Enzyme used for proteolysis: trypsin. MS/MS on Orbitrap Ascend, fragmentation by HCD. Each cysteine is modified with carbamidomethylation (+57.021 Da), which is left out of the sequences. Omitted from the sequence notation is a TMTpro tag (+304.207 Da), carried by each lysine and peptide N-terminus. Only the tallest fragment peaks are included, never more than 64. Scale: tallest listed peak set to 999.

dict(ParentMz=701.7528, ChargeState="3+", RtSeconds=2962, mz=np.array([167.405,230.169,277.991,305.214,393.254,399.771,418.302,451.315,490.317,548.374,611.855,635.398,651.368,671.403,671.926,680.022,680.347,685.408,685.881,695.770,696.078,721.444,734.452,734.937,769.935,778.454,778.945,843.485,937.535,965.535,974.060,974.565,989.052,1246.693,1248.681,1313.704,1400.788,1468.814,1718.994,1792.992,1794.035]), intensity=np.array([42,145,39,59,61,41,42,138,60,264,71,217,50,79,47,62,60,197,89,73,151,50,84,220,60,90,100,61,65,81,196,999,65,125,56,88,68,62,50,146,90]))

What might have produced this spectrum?
IKEENFVSPK, 99%

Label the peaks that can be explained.
548.374 y2; 734.937 b7^2+; 635.398 y3; 685.408 b6^2+; 696.078 parent-NH3^3+; 451.315 y1; 778.454 b8^2+; 843.485 y9^2+; 769.935 b8-NH3^2+; 490.317 b3^2+; 305.214 intact tag; 418.302 b1

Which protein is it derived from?
Insulin-like growth factor 2 mRNA-binding protein 3 (IGF2BP3, O00425, Homo sapiens), residues 474 to 483; number of other genes with the same peptide: 1.

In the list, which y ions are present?
y1, y2, y3 and y9.

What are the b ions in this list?
b1, b3, b6, b7 and b8.

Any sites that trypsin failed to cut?
Total missed: 1 (after K2).